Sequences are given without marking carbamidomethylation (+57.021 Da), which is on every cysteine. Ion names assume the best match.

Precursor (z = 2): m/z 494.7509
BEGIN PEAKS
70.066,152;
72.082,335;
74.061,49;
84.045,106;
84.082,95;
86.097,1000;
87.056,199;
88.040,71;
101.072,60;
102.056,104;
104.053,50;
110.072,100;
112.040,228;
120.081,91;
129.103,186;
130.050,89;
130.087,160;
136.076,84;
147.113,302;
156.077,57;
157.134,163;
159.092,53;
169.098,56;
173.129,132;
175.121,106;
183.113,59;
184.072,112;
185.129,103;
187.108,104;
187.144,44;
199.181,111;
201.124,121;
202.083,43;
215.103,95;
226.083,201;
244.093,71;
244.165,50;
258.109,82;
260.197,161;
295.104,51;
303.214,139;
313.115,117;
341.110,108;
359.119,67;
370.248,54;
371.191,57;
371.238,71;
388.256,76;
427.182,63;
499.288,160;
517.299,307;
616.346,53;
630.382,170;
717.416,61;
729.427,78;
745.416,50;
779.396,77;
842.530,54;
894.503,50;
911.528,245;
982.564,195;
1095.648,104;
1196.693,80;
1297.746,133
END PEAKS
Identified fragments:
- y1 +K, 147.113
- y2 +L, 260.197
- y3 +Q, 388.256
- y4 +E, 517.299
- y5 +I, 630.382
- y6 +D, 745.416
- b2 +NE, 244.093
- b3 +D, 359.119
- y1-H2O, 129.103
- y1-NH3, 130.087
- y3-H2O, 370.248
- y4-H2O, 499.288
- b2-H2O, 226.083
- b3-H2O, 341.110
- a1, 87.056
- int IEQ, 371.191
- immonium E-H2O, 84.045
- immonium K-NH3, 84.082
- immonium L/I, 86.097
- immonium D, 88.040
- immonium Q, 101.072
- immonium E, 102.056
What it could be:
1. NEDIEQLK (0.95)
Modified residues: none
Elemental formula: C41H69N11O17
Calculated monoisotopic mass: 987.4873 Da
Explained intensity: 47%
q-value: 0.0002
Protein's organism: Sordaria macrospora
Measured neutral mass: 987.487 Da
Order not fixed by the main ion series: N1-E2

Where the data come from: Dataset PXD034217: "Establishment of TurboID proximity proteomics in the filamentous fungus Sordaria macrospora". Source organism: Sordaria macrospora. The study establishes TurboID-based proximity labeling (BioID) in the filamentous fungus Sordaria macrospora, using the STRIPAK complex interactor SCI1 as bait. Four biological replicates of a deletion strain complemented with SCI1-TurboID and four of a control strain expressing free TurboID were biotin-boosted, and biotinylated proteins were affinity-enriched and quantified label-free. Experimental condition: material: mycelium; medium: Sordaria Westergaard's medium with 50 nM biotin and 40 mg/L arginine; time: 4 days growth; treatment: biotin boost 10 µM, 30 min; extract: biotin affinity purification (Strep-Tactin). Proteins were proteolysed with trypsin. Mass spectrometer: Q Exactive HF. Fragments with a clear isotope pattern were recalculated as singly charged ions.